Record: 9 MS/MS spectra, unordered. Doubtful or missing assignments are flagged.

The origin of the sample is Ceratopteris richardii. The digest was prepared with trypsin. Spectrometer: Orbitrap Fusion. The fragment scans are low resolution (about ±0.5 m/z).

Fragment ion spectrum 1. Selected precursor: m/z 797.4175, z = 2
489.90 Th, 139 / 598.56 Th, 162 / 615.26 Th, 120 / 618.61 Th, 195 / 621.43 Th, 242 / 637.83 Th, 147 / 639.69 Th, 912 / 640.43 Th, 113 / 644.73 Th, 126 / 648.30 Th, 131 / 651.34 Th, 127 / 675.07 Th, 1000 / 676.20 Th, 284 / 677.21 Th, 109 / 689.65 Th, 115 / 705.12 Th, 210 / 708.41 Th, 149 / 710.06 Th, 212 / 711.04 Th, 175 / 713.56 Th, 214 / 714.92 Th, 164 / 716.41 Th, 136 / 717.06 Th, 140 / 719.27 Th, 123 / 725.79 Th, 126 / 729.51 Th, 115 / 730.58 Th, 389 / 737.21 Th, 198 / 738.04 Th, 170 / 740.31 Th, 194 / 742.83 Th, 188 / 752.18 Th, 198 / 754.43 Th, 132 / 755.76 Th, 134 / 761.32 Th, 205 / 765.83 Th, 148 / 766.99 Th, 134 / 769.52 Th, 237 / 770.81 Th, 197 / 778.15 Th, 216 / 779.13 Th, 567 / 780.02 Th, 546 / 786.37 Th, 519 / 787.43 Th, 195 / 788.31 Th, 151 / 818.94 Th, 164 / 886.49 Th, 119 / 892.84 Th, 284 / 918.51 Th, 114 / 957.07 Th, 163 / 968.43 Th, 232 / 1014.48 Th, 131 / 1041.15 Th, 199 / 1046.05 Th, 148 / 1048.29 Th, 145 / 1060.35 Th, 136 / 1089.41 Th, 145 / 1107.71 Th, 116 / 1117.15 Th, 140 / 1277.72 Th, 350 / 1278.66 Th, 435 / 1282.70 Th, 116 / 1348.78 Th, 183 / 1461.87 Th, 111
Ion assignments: -
Assignment: unidentified

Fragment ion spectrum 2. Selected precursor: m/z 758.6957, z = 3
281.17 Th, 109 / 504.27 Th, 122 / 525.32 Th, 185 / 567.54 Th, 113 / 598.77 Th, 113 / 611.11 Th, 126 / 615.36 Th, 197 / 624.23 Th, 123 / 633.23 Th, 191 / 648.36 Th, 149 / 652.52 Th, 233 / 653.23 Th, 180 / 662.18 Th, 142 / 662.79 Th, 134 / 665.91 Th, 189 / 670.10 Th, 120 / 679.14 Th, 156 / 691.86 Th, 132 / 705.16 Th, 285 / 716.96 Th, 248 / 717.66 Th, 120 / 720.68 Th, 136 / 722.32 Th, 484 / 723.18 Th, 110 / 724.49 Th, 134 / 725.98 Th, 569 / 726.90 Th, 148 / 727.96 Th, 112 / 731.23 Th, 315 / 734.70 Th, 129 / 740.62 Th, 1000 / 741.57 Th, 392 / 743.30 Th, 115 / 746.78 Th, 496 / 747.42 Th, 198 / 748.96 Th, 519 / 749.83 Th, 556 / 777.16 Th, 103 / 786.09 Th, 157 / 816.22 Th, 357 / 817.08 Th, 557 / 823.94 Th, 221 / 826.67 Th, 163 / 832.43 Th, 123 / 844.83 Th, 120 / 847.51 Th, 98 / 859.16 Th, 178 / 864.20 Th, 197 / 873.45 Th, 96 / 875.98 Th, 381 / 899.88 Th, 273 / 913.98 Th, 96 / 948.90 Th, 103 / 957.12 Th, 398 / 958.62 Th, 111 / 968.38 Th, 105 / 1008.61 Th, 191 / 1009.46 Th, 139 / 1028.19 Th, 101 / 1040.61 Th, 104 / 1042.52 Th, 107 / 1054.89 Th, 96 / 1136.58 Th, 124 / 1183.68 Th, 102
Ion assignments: y6 at 722.32; y9 at 1008.61; y13++ at 717.66; y14++ at 786.09; b8 at 968.38; b12++ at 662.18; b13++ at 725.98; b17++ at 957.12; b15-H2O++ at 817.08; y6 M+1 at 723.18; y9 M+1 at 1009.46
Assignment: DDETELHQPSIGQTVVYGER selected as M+1
Probability: 0.45
Runners-up: anything else (0.55)

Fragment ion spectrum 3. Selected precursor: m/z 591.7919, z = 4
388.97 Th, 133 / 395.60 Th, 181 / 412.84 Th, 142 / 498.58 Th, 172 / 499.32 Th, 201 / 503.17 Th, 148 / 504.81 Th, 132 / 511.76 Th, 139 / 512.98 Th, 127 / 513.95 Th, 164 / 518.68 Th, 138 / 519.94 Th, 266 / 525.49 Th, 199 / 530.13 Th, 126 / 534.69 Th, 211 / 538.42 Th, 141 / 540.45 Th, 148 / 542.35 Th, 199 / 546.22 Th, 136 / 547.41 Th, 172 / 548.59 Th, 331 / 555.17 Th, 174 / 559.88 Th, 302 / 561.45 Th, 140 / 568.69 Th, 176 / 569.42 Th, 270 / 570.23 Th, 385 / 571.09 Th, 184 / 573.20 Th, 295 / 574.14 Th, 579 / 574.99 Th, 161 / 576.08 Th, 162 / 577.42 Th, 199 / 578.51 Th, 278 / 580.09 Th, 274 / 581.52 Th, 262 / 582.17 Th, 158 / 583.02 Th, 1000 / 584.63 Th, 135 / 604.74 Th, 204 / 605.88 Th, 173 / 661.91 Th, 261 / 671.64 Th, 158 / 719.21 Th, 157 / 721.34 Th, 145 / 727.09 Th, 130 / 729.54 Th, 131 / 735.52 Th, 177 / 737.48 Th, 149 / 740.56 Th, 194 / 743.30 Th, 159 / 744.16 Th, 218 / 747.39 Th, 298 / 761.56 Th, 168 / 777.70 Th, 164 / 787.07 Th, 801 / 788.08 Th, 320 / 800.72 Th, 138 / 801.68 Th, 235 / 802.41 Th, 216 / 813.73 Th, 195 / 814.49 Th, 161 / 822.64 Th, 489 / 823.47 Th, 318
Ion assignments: y5 at 574.14; y12++ at 661.91; y14++ at 787.07; y15++ at 822.64; y15+++ at 548.59; b6 at 719.21; y5 M+1 at 574.99
Assignment: DKDSC(+57.02)IASYNAVVDLHNAELK selected as M+2
Probability: 0.99

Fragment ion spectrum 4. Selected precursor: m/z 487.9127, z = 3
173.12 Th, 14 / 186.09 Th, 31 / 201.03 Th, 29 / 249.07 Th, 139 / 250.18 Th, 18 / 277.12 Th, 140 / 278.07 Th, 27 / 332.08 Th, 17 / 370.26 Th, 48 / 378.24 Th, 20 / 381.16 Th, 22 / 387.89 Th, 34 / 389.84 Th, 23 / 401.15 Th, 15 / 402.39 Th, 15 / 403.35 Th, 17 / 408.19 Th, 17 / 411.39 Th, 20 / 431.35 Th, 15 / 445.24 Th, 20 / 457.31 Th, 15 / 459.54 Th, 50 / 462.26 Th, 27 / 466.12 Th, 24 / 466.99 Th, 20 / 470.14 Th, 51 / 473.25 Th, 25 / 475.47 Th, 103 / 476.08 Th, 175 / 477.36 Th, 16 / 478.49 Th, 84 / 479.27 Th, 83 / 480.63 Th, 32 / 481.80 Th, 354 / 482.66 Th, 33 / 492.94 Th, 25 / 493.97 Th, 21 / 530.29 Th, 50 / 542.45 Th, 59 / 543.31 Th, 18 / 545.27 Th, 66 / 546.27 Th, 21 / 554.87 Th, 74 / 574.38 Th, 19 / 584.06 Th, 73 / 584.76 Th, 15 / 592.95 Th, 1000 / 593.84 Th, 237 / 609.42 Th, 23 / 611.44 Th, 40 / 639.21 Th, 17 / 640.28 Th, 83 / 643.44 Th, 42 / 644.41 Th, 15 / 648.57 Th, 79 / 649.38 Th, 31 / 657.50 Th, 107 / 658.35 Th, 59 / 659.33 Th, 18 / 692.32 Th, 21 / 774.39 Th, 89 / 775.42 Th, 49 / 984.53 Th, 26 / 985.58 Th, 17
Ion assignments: y4 at 545.27; y7 at 984.53; y7++ at 492.94; y8++ at 542.45; y9++ at 592.95; y10++ at 657.50; b2 at 277.12; b5 at 640.28; a2 at 249.07; precursor-H2O+++ at 481.80; y4 M+1 at 546.27; y7 M+1 at 985.58
Assignment: FETVYYIHNFK selected as M+1
Probability: 0.99

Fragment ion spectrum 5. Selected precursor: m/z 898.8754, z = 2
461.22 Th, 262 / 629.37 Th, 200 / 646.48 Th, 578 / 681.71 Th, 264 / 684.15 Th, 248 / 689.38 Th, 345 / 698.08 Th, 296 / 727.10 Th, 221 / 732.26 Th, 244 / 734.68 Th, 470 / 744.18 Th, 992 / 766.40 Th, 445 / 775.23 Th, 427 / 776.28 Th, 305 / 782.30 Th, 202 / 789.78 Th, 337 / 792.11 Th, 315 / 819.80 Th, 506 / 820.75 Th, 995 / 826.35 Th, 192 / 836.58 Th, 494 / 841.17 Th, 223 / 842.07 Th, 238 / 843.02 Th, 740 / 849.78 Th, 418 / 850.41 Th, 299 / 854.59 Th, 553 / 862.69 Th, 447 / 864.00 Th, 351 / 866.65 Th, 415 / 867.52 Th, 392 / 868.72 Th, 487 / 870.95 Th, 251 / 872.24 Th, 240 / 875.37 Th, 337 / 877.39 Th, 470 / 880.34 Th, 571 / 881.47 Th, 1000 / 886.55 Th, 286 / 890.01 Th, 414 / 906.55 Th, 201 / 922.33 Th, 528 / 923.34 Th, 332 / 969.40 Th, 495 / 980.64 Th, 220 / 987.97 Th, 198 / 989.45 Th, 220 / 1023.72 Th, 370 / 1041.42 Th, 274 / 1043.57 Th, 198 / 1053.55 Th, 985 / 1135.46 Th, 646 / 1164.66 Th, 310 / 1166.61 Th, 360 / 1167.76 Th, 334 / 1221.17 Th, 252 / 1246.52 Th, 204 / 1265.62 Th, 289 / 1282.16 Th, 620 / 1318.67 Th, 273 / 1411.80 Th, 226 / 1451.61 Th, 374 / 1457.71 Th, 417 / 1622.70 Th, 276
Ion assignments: y4 at 461.22; y6 at 646.48; y7 at 775.23; y8 at 922.33; y9 at 1053.55; y10 at 1166.61; b7 at 744.18; b8 at 875.37; b11 at 1265.62; b13 at 1451.61; b15 at 1622.70; y6-NH3 at 629.37; b12-H2O at 1318.67; precursor-H2O++ at 890.01; y8 M+1 at 923.34; y10 M+1 at 1167.76
Assignment: ISEGEDLMM(+15.99)ENADNGR
Probability: 0.98

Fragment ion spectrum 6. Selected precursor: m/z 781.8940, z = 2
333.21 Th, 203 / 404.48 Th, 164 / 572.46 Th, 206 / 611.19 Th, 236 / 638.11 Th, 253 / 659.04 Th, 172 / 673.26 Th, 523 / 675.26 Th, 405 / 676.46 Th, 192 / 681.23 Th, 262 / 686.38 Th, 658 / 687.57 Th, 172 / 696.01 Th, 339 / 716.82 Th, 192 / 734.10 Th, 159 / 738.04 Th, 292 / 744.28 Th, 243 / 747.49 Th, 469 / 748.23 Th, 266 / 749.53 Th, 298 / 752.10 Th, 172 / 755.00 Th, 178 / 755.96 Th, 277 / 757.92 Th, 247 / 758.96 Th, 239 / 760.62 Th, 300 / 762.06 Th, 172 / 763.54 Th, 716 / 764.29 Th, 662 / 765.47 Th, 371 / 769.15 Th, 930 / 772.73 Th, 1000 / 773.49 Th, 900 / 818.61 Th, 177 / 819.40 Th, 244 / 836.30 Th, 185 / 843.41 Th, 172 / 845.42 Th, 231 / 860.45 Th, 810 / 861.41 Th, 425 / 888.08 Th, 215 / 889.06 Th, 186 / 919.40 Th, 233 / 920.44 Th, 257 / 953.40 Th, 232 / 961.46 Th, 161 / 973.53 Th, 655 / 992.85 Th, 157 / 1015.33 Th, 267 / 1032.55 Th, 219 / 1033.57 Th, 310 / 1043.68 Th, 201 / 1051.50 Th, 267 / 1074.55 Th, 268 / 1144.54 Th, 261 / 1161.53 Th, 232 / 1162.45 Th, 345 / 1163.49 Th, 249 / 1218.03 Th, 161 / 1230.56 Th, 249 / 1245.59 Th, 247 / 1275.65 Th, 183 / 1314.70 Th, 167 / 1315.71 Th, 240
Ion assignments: y3 at 333.21; y7 at 675.26; y9 at 860.45; y10 at 973.53; y13 at 1245.59; y14++ at 673.26; b13 at 1230.56; y9-NH3 at 843.41; b7-NH3 at 686.38; y11 or b11 at 1074.55; precursor-H2O++ at 772.73; y7 M+1 at 676.46; b7-NH3 M+1 at 687.57; y9 M+1 at 861.41
Assignment: AFVGNTIGQAN(+0.98)GVADK
Probability: 0.98

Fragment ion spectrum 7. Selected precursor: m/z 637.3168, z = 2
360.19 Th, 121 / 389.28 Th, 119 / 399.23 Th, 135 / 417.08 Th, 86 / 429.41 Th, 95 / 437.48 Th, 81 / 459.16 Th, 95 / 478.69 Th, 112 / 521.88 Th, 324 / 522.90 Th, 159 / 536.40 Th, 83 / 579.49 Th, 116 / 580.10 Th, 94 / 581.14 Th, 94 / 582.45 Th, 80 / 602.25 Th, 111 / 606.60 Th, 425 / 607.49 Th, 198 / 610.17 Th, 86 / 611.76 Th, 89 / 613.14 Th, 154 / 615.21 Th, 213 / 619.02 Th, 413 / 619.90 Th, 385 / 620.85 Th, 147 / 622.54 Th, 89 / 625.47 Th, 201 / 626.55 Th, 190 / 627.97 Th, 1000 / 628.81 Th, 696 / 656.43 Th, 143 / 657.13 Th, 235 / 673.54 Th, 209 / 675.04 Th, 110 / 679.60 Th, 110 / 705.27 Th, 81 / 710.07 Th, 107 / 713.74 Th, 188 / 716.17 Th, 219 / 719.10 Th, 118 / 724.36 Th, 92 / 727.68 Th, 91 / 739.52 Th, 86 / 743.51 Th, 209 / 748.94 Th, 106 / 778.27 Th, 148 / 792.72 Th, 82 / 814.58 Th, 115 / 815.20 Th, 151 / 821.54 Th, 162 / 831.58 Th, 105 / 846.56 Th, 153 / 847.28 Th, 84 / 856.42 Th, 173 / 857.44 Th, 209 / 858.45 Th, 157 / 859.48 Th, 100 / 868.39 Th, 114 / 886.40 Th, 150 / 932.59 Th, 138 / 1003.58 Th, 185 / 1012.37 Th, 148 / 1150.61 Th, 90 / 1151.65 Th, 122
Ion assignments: y4 at 459.16; y5 at 606.60; y6 at 743.51; y7 at 856.42; y9++ at 521.88; y10++ at 579.49; b4 at 417.08; b7 at 814.58; b4-H2O at 399.23; a4 at 389.28; precursor-H2O++ at 627.97; y5 M+1 at 607.49
Assignment: DDSVIHFTNPK selected as M+1
Probability: 0.99

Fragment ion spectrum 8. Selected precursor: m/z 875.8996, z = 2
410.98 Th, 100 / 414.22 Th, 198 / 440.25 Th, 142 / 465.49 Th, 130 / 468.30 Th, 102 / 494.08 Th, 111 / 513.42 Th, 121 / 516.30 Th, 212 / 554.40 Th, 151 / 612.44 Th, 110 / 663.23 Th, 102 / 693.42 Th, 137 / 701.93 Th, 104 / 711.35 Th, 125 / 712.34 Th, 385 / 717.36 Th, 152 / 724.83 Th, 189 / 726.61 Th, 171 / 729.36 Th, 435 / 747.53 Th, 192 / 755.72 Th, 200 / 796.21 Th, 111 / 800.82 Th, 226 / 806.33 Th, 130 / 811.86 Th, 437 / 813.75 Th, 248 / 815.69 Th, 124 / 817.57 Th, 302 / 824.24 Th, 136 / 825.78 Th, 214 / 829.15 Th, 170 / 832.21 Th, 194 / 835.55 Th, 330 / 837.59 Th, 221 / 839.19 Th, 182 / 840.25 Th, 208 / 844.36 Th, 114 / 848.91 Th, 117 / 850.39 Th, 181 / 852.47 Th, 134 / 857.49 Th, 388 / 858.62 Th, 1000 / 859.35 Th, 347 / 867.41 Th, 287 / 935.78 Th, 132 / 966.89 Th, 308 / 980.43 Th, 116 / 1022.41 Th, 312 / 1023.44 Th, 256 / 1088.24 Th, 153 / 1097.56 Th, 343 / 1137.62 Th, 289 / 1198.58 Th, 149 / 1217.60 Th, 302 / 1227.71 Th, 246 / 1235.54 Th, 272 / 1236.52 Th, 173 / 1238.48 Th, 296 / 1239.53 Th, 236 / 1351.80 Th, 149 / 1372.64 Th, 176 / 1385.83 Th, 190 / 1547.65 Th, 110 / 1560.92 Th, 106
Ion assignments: y5 at 516.30; y6 at 663.23; y9++ at 468.30; y10 at 1022.41; y11 at 1137.62; y12 at 1238.48; b5 at 513.42; b7 at 729.36; b12 at 1235.54; b15 at 1547.65; b7-H2O at 711.35; b7-NH3 at 712.34; b12-H2O at 1217.60; y10 M+1 at 1023.44; b12 M+1 at 1236.52; y12 M+1 at 1239.53
Assignment: NADVLTDSGTNM(+15.99)PSQGK
Probability: 0.99

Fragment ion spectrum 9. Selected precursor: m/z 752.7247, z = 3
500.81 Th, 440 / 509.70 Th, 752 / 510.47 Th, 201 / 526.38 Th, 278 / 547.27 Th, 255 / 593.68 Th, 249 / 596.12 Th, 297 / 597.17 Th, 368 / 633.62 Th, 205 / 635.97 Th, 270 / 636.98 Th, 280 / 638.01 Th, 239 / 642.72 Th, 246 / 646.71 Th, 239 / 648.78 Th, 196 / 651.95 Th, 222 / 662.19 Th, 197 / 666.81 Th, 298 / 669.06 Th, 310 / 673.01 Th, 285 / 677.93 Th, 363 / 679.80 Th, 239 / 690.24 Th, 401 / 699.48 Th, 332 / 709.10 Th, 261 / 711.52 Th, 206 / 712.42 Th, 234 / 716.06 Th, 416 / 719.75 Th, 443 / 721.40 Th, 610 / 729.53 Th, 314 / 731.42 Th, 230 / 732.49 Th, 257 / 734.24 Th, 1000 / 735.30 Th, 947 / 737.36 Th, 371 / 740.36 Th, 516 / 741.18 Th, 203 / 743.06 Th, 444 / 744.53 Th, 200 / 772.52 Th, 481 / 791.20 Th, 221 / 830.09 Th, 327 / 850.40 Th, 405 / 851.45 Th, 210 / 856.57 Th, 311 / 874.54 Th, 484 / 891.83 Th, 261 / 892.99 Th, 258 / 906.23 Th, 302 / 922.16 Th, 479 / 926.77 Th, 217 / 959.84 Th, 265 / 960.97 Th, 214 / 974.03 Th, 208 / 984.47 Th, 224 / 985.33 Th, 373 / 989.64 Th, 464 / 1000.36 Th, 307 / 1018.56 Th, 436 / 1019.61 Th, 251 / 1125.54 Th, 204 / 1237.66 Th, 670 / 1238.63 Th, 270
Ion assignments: y6 at 721.40; y7 at 850.40; y9 at 1018.56; y14++ at 772.52; y15++ at 830.09; y17++ at 922.16; b5 at 526.38; b7 at 712.42; b12 at 1237.66; b19++ at 984.47; y7 M+1 at 851.45; y9 M+1 at 1019.61; b12 M+1 at 1238.63
Assignment: LDALIADPEGELPAETFNALR selected as M+1
Probability: 0.90